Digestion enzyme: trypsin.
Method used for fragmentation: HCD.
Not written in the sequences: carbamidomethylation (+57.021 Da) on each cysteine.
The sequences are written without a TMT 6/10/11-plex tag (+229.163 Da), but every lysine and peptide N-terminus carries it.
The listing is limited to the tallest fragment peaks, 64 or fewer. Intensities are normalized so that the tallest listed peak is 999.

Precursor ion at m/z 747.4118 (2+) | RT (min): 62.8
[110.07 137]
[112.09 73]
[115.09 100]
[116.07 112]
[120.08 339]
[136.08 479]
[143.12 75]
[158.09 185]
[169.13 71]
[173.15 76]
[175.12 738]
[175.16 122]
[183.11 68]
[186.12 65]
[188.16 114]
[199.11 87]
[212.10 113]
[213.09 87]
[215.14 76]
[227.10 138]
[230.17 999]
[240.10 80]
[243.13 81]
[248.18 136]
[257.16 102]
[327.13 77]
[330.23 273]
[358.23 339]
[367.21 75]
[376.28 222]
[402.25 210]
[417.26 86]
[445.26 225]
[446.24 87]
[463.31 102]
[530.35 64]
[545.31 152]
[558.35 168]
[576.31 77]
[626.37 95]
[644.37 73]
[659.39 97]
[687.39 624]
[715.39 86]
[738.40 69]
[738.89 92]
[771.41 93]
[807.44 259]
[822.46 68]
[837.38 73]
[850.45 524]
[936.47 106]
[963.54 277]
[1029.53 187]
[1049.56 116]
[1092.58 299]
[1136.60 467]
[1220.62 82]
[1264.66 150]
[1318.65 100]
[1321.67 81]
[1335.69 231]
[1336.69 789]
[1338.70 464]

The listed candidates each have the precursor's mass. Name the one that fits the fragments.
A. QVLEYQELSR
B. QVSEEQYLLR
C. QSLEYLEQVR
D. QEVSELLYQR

The peptide is QSLEYLEQVR (C).

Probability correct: 99%
Fragment annotation:
mz,ion
112.09,imm. R-NH3
136.08,imm. Y
158.09,y1-NH3
175.12,y1
215.14,int. LE-CO
230.17,tag ion
243.13,int. LE
257.16,y2-NH3
330.23,a1
358.23,b1
402.25,y3
417.26,a2
445.26,b2
530.35,a3
558.35,b3
626.37,y5-H2O
644.37,y5
659.39,a4
687.39,b4
738.40,p-H2O++
738.89,p-NH3++
807.44,y6
822.46,a5
850.45,b5
936.47,y7
963.54,b6
1049.56,y8
1092.58,b7
1136.60,y9